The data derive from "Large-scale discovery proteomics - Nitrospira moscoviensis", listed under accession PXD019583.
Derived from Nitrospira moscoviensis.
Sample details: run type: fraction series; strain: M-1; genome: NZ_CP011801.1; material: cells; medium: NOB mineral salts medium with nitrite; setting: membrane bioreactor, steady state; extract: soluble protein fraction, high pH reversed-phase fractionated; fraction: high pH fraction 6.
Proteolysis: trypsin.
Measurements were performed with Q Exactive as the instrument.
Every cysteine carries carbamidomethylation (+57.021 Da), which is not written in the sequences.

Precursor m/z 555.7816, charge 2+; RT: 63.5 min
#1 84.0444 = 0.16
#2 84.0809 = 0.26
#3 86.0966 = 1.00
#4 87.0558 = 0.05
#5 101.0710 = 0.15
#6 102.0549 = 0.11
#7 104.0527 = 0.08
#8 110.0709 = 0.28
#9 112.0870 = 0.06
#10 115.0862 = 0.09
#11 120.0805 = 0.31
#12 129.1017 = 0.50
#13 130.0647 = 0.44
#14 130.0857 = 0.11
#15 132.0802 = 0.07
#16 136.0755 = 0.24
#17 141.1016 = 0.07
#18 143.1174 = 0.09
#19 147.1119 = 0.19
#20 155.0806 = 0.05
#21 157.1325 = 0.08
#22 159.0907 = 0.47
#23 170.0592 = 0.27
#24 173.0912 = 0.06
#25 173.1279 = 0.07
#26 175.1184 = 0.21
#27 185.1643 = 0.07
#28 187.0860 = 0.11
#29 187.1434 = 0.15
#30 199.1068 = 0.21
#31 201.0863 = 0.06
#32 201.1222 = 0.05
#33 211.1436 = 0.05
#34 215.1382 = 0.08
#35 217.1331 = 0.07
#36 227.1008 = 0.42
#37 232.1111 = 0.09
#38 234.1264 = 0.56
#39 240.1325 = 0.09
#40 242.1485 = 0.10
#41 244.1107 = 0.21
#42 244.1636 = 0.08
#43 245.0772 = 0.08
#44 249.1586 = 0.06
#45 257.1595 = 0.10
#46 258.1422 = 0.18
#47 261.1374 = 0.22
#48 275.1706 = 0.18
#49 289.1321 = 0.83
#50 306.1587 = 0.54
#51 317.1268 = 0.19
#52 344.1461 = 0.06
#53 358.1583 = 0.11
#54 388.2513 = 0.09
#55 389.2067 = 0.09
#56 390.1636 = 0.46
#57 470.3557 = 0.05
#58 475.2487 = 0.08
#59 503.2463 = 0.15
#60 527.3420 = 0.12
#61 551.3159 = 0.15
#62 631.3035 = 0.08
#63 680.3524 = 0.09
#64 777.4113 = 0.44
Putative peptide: WFPEYLQK (very strong)
Modified residues: none | Chemical formula: C56H75N11O13 | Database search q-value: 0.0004 | Protein: Uncharacterized protein (NITMOv2_3515, A0A0K2GH28) | Position in protein: 176-183 | Taxon: Nitrospira moscoviensis | Measured neutral mass: 1109.549 Da
Explained peaks: 147.1119 y1; 275.1706 y2; 388.2513 y3; 551.3159 y4; 680.3524 y5; 777.4113 y6; 389.2067 y6^2+; 129.1017 y1-H2O; 130.0857 y1-NH3; 257.1595 y2-H2O; 258.1422 y2-NH3; 306.1587 a2; 390.1636 internal-PEY; 503.2463 internal-PEYL; 631.3035 internal-PEYLQ; 84.0444 imm. E-H2O; 84.0809 imm. K-NH3; 86.0966 imm. L/I; 101.0710 imm. Q; 102.0549 imm. E; 120.0805 imm. F; 136.0755 imm. Y; 159.0907 imm. W